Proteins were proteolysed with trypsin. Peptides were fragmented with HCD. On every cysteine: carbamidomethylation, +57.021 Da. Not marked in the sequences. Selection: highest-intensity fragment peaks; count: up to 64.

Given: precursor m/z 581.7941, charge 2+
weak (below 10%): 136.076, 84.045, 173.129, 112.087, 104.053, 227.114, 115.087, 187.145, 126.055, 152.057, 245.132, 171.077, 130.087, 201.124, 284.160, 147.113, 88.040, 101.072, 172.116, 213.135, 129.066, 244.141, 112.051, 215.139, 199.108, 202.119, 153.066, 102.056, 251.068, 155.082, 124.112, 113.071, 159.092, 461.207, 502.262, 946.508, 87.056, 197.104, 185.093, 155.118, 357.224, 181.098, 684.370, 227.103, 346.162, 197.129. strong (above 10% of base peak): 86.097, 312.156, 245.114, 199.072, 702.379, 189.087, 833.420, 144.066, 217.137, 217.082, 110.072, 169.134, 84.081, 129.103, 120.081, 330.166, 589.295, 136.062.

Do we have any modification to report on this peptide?
Modifications to report: none.

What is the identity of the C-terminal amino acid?
The residue is glutamate (E).

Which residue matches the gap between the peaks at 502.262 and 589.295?
Difference 87.033, in line with serine (S) (residue mass 87.032).

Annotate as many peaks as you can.
imm. L/I at 86.097 | b3-H2O at 312.156 | y2 at 245.114 | b2-H2O at 199.072 | y6 at 702.379 | a2 at 189.087 | y7 at 833.420 | internal LM-CO at 217.137 | b2 at 217.082 | b3 at 330.166 | y5 at 589.295 | imm. E-H2O at 84.045 | internal IS-CO at 173.129 | imm. R-NH3 at 112.087 | imm. M at 104.053 | internal TL-CO at 187.145 | internal LM at 245.132 | internal IS at 201.124 | a1 at 88.040 | internal SR at 244.141 | internal TL at 215.139 | internal TP at 199.108 | imm. E at 102.056 | b4 at 461.207 | y4 at 502.262 | y8 at 946.508 | internal ISR at 357.224 | internal TP-H2O at 181.098 | y6-H2O at 684.370 | y2-H2O at 227.103 | y3 at 346.162 | internal TL-H2O at 197.129

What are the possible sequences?
DTLMISRTPE [almost certain]

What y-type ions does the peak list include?
y2, y3, y4, y5, y6, y7 and y8.